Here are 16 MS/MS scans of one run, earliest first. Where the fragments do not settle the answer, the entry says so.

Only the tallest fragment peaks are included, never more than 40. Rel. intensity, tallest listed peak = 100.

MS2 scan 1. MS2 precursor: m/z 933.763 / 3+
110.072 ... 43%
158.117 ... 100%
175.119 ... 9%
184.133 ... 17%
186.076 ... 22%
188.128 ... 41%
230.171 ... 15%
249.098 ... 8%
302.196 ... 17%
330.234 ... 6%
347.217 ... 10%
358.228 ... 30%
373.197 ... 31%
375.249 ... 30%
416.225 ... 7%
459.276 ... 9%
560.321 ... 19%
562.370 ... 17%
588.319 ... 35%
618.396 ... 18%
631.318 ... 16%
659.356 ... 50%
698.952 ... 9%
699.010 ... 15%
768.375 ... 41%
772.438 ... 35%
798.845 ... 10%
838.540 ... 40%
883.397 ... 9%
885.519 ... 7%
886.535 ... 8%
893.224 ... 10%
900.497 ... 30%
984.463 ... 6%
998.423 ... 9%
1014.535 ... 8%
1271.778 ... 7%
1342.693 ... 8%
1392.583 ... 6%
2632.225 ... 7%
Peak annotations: 175.119 = y1, 358.228 = b1, 459.276 = b2, 588.319 = b3, 659.356 = b4, 772.438 = b5, 900.497 = b6, 1014.535 = b7, 416.225 = y4-CH4SO, 631.318 = y6-CH4SO, 768.375 = y7-CH4SO, 883.397 = y8-CH4SO, 998.423 = y9-CH4SO, 1392.583 = y12-CH4SO, 330.234 = a1, 560.321 = a3, 110.072 = Imm-H, 230.171 = cleaved tag
Suggested sequence: [TMT6plex]-QTEALQNQAQHQEDDHSQM[Oxidation]GTR at M+2
Confidence in the match: 70%
Other possibilities: [TMT6plex]-QTEALQNQAQ[Deamidated]HQEDDHSQM[Oxidation]GTR at M+1, probability 5%; another sequence or form, probability 25%

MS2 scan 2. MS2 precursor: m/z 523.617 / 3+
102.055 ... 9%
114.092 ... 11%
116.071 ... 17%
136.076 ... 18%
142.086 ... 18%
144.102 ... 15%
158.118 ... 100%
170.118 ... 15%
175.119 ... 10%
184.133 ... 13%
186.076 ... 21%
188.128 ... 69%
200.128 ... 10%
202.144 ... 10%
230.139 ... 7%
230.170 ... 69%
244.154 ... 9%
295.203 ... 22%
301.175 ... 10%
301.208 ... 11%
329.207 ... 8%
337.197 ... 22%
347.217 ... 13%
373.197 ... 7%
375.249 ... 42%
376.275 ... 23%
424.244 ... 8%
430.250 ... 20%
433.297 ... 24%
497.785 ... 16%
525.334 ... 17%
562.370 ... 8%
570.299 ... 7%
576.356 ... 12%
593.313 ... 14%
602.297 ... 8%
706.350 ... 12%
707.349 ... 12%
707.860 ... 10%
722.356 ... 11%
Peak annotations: 376.275 = y1, 433.297 = y2, 295.203 = y3++, 424.244 = y5++, 570.299 = y7++, 301.208 = b1, 430.250 = b2, 593.313 = b3, 722.356 = b4, 102.055 = Imm-E, 136.076 = Imm-Y, 230.170 = cleaved tag
Suggested sequence: [TMT6plex]-AEYEE[Methyl]DRGK[TMT6plex]
Confidence in the match: 70%
Other possibilities: [TMT6plex]-AEYEED[Methyl]RGK[TMT6plex], probability 15%

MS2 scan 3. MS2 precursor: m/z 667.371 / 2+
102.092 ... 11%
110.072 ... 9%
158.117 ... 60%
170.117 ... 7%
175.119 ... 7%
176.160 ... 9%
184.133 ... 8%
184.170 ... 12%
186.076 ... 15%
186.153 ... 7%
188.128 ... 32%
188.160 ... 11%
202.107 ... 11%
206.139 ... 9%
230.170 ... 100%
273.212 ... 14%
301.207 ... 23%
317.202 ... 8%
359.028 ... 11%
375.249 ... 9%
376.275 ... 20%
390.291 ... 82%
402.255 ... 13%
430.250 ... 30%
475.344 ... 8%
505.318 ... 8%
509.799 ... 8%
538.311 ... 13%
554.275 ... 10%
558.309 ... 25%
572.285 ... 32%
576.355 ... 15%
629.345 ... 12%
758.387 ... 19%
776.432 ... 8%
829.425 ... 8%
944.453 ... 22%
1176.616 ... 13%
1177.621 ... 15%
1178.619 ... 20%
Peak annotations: no ion series assigned
Suggested sequence: no peptide assigned

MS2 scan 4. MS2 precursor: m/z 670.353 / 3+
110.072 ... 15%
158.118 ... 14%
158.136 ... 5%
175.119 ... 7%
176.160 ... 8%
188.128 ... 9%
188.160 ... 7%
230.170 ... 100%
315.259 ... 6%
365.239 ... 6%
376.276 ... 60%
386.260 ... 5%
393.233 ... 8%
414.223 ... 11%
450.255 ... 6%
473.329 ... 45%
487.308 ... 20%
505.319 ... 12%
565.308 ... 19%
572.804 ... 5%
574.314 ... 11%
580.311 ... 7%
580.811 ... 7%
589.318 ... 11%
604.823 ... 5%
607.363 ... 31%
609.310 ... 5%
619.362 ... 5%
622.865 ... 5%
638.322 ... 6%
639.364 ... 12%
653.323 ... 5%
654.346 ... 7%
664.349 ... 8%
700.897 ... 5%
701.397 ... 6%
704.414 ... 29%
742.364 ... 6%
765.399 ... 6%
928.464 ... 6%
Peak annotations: 376.276 = y1, 505.319 = y2, 704.414 = y4, 765.399 = y9++, 393.233 = b1, 609.310 = b3, 653.323 = b7++, 487.308 = y2-H2O, 365.239 = a1, 664.349 = parent-H2O+++, 230.170 = cleaved tag
Suggested sequence: [TMT6plex]-YSESVK[TMT6plex]DAQEK[TMT6plex] with a calcium ion in place of two protons (+37.947 Da); the site is not settled
Confidence in the match: 90%

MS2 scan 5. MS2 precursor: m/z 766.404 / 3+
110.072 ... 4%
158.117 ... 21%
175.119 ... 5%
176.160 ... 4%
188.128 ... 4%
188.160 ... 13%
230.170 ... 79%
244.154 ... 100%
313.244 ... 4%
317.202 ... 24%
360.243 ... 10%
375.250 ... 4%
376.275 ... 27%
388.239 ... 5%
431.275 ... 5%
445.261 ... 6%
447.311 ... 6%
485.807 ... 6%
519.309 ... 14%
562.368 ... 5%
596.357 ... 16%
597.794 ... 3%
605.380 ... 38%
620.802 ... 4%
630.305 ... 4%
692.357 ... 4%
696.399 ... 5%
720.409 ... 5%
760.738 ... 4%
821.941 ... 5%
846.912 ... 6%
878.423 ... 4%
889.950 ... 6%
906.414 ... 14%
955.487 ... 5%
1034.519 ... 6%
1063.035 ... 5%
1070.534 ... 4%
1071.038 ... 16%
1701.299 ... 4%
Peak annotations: 376.275 = y1, 447.311 = y2, 605.380 = y4, 720.409 = y5, 596.357 = y8++, 696.399 = y10++, 955.487 = y15++, 317.202 = b1, 388.239 = b2, 445.261 = b3, 906.414 = b7, 846.912 = b13++, 889.950 = y13-NH3++, 360.243 = a2, 878.423 = a7, 230.170 = cleaved tag
Suggested sequence: [TMT6plex]-SAGGW[Dioxidation]GEAEGGK[TMT6plex]DGTAK[TMT6plex]
Confidence in the match: 85%
Other possibilities: another sequence or form, probability 15%
Elemental formula: C89[13C]12H160N23[15N]3O34

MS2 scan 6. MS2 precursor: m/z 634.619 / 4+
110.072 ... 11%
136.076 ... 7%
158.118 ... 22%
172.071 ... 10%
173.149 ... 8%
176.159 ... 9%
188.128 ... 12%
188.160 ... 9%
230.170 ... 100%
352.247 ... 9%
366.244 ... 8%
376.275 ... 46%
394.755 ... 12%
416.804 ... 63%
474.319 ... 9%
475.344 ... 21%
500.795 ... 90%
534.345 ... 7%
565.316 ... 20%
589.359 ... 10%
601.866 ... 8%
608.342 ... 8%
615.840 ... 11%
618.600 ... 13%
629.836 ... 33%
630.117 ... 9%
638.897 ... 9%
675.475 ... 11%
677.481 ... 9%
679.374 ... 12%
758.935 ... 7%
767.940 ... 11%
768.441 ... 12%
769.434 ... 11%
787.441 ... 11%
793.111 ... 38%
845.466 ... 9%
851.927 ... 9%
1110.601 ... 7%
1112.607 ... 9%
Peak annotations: 376.275 = y1, 475.344 = y2, 416.804 = y3++, 474.319 = y4++, 589.359 = y6++, 638.897 = y7++, 767.940 = y9++, 366.244 = b3++, 394.755 = b4++, 500.795 = b6++, 565.316 = b7++, 629.836 = b8++, 679.374 = b9++, 851.927 = b12++, 758.935 = y9-H2O++, 1112.607 = b7-NH3, 230.170 = cleaved tag, 768.441 = y9++ isotope
Suggested sequence: [TMT6plex]-GK[TMT6plex]SGPDEEVTEDK[TMT6plex]VK[TMT6plex] at M+1
Confidence in the match: 99%
Elemental formula: C99[13C]16H192N22[15N]4O36

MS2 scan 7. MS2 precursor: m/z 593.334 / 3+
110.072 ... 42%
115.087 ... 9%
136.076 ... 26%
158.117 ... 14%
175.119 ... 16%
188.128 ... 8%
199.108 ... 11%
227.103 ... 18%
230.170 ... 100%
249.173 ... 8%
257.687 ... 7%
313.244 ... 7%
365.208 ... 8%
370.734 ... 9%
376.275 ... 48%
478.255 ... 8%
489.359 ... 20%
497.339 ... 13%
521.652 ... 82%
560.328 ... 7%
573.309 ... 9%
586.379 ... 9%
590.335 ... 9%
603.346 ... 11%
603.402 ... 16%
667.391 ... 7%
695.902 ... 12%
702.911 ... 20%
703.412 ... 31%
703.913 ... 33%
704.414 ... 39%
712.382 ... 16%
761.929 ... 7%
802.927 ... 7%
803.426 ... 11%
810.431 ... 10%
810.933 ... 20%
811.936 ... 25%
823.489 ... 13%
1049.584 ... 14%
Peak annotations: 376.275 = y1, 489.359 = y2, 603.402 = y3, 823.489 = y5, 1049.584 = y7, 603.346 = y8++, 573.309 = b2, 365.208 = b3++, 478.255 = b5++, 586.379 = y3-NH3, 712.382 = b3-NH3, 136.076 = Imm-Y, 230.170 = cleaved tag
Suggested sequence: [TMT6plex]-DK[Succinyl]RPEGYNLK[TMT6plex]
Confidence in the match: 85%
Other possibilities: another sequence or form, probability 15%
Elemental formula: C73[13C]8H130N18[15N]2O24

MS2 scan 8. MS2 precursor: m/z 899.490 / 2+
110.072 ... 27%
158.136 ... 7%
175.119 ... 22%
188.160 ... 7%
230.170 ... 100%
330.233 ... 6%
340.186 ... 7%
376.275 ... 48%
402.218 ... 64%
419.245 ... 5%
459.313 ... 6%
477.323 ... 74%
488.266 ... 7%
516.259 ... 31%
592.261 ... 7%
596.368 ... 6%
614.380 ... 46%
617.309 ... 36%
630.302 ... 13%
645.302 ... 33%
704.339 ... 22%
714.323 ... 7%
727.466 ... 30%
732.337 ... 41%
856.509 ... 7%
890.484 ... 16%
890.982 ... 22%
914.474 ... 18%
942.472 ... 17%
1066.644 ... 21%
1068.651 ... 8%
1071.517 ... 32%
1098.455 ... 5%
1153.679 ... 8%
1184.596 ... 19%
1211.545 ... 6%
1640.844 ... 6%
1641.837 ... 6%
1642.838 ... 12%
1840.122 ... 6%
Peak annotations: 376.275 = y1, 477.323 = y2, 614.380 = y3, 727.466 = y4, 856.509 = y5, 1066.644 = y7, 1153.679 = y8, 402.218 = b2, 516.259 = b3, 645.302 = b4, 732.337 = b5, 942.472 = b7, 1071.517 = b8, 1184.596 = b9, 459.313 = y2-H2O, 596.368 = y3-H2O, 714.323 = b5-H2O, 488.266 = a3, 617.309 = a4, 704.339 = a5, 914.474 = a7, 890.484 = parent-H2O++, 890.982 = parent-NH3++, 340.186 = PIE internal, 110.072 = Imm-H, 230.170 = cleaved tag
Suggested sequence: [TMT6plex]-GDNQ[Deamidated]SPIELHTK[TMT6plex]
Confidence in the match: 98%
Elemental formula: C72[13C]8H130N18[15N]2O26

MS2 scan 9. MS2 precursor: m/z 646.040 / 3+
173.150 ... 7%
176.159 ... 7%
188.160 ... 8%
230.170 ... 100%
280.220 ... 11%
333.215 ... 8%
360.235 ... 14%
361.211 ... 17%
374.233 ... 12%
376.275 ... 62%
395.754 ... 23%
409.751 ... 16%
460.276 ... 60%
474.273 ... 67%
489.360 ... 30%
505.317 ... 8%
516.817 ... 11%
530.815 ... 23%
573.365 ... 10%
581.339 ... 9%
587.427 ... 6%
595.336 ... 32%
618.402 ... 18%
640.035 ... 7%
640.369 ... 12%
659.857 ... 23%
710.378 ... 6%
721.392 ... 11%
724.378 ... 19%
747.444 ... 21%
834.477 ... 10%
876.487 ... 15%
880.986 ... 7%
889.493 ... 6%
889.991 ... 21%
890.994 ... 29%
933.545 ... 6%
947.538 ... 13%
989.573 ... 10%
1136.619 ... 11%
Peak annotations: 376.275 = y1, 489.360 = y2, 618.402 = y3, 876.487 = y5, 989.573 = y6, 587.427 = b1, 374.233 = b2++, 409.751 = b3++, 947.538 = b4, 474.273 = b4++, 530.815 = b5++, 595.336 = b6++, 659.857 = b7++, 724.378 = b8++, 640.035 = parent-H2O+++, 640.369 = parent-NH3+++, 230.170 = cleaved tag
Suggested sequence: [TMT6plex]-K[TMT6plex]C[Carbamidomethyl]AELEEELK[TMT6plex]
Confidence in the match: 99%
Elemental formula: C76[13C]12H149N16[15N]3O26S

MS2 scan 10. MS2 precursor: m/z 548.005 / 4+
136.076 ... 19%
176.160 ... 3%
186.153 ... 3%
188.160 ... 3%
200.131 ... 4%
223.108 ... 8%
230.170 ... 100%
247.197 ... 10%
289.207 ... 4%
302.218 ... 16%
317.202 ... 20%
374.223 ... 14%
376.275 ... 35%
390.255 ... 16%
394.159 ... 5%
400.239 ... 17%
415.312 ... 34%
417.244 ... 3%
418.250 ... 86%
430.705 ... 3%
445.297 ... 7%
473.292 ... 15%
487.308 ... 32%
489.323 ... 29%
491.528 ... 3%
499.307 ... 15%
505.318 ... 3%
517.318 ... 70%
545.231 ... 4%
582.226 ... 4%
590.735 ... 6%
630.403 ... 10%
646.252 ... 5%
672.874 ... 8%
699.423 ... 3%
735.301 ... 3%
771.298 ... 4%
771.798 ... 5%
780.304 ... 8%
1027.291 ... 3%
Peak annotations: 376.275 = y1, 430.705 = y5++, 590.735 = y7++, 780.304 = y10++, 317.202 = b1, 418.250 = b2, 517.318 = b3, 630.403 = b4, 582.226 = y7-NH3++, 646.252 = y8-H2O++, 771.298 = y10-H2O++, 771.798 = y10-NH3++, 400.239 = b2-H2O, 499.307 = b3-H2O, 699.423 = b5-H2O, 289.207 = a1, 390.255 = a2, 489.323 = a3, 136.076 = Imm-Y, 230.170 = cleaved tag
Suggested sequence: [TMT6plex]-STVISYEC[Carbamidomethyl]C[Carbamidomethyl]PGYEK[TMT6plex] plus a calcium ion in place of two protons (+37.947 Da), site not determined
Confidence in the match: 90%

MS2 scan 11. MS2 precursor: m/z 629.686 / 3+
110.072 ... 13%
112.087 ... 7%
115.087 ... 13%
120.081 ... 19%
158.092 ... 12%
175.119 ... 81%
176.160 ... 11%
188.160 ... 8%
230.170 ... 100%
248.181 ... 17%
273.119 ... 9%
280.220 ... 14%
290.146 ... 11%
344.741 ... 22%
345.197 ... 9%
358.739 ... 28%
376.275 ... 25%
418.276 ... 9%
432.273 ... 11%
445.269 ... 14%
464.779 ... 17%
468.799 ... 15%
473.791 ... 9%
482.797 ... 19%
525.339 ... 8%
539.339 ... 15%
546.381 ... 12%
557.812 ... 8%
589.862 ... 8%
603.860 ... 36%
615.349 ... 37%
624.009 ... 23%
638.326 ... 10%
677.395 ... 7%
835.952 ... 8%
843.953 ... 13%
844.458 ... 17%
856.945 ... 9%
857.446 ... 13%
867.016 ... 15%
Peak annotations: 175.119 = y1, 290.146 = y2, 358.739 = b2++, 432.273 = b3++, 482.797 = b4++, 539.339 = b5++, 603.860 = b6++, 677.395 = b7++, 158.092 = y1-NH3, 273.119 = y2-NH3, 473.791 = b4-H2O++, 112.087 = Imm-R-NH3, 120.081 = Imm-F, 230.170 = cleaved tag
Suggested sequence: [TMT6plex]-K[TMT6plex]EFTLEFSRDR at M+1
Confidence in the match: 90%
Elemental formula: C79[13C]8H138N20[15N]2O24

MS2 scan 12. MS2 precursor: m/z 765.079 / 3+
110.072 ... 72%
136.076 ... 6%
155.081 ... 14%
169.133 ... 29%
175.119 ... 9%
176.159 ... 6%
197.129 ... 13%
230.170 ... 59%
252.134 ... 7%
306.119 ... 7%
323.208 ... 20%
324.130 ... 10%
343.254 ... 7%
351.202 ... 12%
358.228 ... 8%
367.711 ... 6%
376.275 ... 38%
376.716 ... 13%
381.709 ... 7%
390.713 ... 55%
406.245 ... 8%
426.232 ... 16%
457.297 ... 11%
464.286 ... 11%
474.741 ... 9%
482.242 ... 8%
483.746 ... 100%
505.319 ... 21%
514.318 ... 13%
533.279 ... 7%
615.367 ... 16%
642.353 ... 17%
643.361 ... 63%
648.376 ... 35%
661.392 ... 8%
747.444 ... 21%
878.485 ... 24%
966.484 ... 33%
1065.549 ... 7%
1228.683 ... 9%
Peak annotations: 376.275 = y1, 505.319 = y2, 648.376 = y3, 747.444 = y4, 878.485 = y5, 1228.683 = y9, 358.228 = b2, 457.297 = b3, 514.318 = b4, 643.361 = b5, 390.713 = b6++, 426.232 = b7++, 966.484 = b8, 483.746 = b8++, 1065.549 = b9, 533.279 = b9++, 381.709 = b6-H2O++, 474.741 = b8-H2O++, 615.367 = a5, 155.081 = PG internal, 169.133 = VP-CO internal, 197.129 = VP internal, 252.134 = PGP internal, 306.119 = GEH-H2O internal, 324.130 = GEH internal, 351.202 = VPGP internal, 482.242 = PGPVM internal, 110.072 = Imm-H, 230.170 = cleaved tag
Suggested sequence: [TMT6plex]-AGVGEHADVPGPVMVE[Methyl]EK[TMT6plex]
Confidence in the match: 90%
Elemental formula: C95[13C]8H167N23[15N]2O31S

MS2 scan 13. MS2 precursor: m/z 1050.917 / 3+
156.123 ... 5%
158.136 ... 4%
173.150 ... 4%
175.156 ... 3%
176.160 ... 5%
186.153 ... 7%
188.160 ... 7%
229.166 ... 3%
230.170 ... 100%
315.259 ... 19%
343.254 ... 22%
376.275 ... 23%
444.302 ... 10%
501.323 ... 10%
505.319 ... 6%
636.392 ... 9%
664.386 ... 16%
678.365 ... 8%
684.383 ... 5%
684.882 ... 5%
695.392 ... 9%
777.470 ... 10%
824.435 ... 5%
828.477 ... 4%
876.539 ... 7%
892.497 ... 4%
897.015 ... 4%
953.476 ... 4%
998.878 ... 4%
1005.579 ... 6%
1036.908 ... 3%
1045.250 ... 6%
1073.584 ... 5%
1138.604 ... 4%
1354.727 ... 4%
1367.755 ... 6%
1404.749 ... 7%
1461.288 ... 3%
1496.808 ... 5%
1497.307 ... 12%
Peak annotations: 376.275 = y1, 505.319 = y2, 695.392 = y3, 824.435 = y4, 953.476 = y5, 1367.755 = y7, 684.383 = y7++, 1496.808 = y8, 1073.584 = y11++, 1404.749 = y17++, 343.254 = b1, 444.302 = b2, 501.323 = b3, 664.386 = b4, 777.470 = b5, 876.539 = b6, 1005.579 = b7, 892.497 = b11++, 678.365 = y3-NH3, 315.259 = a1, 636.392 = a4, 1045.250 = parent-NH3+++, 230.170 = cleaved tag, 684.882 = y7++ isotope
Suggested sequence: [TMT6plex]-ITGYIVEYK[TMT6plex]EEGK[TMT6plex]EEW[Trp->Kynurenin]EK[TMT6plex]
Confidence in the match: 90%
Elemental formula: C133[13C]16H232N26[15N]4O43

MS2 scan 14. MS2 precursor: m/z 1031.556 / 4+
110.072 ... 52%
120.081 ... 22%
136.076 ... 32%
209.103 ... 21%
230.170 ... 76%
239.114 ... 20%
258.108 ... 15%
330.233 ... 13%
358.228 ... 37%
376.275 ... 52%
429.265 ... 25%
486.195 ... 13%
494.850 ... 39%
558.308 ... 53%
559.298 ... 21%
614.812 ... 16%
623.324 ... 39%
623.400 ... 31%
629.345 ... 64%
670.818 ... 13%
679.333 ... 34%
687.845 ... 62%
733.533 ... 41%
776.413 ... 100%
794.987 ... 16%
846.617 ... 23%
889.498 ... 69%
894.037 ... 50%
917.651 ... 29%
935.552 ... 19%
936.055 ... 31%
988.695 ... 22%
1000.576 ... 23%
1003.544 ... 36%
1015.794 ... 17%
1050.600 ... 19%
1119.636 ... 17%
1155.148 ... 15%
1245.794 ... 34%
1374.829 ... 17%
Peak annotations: 376.275 = y1, 733.533 = y2, 846.617 = y3, 917.651 = y4, 988.695 = y5, 494.850 = y5++, 330.233 = y5+++, 1245.794 = y8, 623.400 = y8++, 1374.829 = y9, 794.987 = y11++, 894.037 = y13++, 358.228 = b1, 429.265 = b2, 558.308 = b3, 629.345 = b4, 776.413 = b5, 889.498 = b6, 1003.544 = b7, 209.103 = AH internal, 239.114 = HT internal, 258.108 = QE internal, 486.195 = NNQE internal, 110.072 = Imm-H, 120.081 = Imm-F, 136.076 = Imm-Y, 230.170 = cleaved tag
Suggested sequence: [TMT6plex]-QAEAFLNNQEYVLAHTEM[Oxidation]PTTLEGAEAAIK[TMT6plex]K[TMT6plex] at M+2
Confidence in the match: 90%
Other possibilities: [TMT6plex]-QAEAFLNNQEYVLAH[Oxidation]TEMPTTLEGAEAAIK[TMT6plex]K[TMT6plex] at M+2, probability 5%
Elemental formula: C174[13C]12H297N42[15N]3O57S

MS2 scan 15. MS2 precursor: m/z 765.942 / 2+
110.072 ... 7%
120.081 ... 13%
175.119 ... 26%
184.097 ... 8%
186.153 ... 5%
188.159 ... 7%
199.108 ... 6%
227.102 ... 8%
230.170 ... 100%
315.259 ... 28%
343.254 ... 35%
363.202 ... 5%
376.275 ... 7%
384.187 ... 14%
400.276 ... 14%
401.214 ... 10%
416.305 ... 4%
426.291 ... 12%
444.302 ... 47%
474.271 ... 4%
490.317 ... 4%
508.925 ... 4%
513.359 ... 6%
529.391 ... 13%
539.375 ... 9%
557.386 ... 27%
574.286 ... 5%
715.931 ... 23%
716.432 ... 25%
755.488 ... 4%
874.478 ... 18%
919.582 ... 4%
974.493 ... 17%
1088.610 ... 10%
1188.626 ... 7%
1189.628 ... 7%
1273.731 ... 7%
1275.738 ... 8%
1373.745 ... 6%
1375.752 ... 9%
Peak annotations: 175.119 = y1, 401.214 = y3, 974.493 = y7, 1188.626 = y9, 343.254 = b1, 444.302 = b2, 557.386 = b3, 755.488 = b5, 384.187 = y3-NH3, 426.291 = b2-H2O, 539.375 = b3-H2O, 315.259 = a1, 416.305 = a2, 529.391 = a3, 199.108 = PT internal, 227.102 = PE internal, 574.286 = PTFK[Succinyl] internal, 120.081 = Imm-F, 230.170 = cleaved tag, 1189.628 = y9 isotope
Suggested sequence: [TMT6plex]-ITIPTFK[Succinyl]PER
Confidence in the match: 90%
Elemental formula: C68[13C]4H116N15[15N]O20

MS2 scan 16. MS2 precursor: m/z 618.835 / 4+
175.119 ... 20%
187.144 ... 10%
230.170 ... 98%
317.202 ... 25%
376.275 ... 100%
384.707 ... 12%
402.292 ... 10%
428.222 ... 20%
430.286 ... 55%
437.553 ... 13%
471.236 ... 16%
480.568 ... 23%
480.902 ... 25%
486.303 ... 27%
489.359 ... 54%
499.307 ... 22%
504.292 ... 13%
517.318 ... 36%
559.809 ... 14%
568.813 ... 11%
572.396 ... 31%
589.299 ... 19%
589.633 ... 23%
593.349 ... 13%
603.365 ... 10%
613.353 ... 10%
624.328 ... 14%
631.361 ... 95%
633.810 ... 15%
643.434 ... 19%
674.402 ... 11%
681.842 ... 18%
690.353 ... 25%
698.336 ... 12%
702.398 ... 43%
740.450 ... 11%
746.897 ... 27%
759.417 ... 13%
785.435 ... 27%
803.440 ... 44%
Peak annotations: 376.275 = y1, 489.359 = y2, 317.202 = b1, 430.286 = b2, 517.318 = b3, 631.361 = b4, 702.398 = b5, 803.440 = b6, 572.396 = y3-CH4SO, 643.434 = y4-CH4SO, 499.307 = b3-H2O, 613.353 = b4-H2O, 785.435 = b6-H2O, 402.292 = a2, 603.365 = a4, 674.402 = a5, 230.170 = cleaved tag
Suggested sequence: [TMT6plex]-SLSNATIINEEVLNAM[Oxidation]LK[TMT6plex] with a potassium ion in place of a proton (+37.956 Da); the site is not settled
Confidence in the match: 40%
Other possibilities: another sequence or form, probability 60%

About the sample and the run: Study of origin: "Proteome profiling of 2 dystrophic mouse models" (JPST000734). The biological material was derived from Mus musculus. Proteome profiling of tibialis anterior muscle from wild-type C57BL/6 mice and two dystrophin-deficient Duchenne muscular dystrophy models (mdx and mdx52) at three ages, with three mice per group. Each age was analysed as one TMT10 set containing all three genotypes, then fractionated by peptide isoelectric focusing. Recorded for this sample: strain: C57BL/6 background; material: tibialis anterior muscle; health: mixed: healthy and Duchenne muscular dystrophy models; multiplexed genotypes: wild type, mdx, mdx52 (3 mice each); fraction: IEF fraction 58. Digested with trypsin. Peptides were fragmented with HCD and the spectra were recorded on Q Exactive.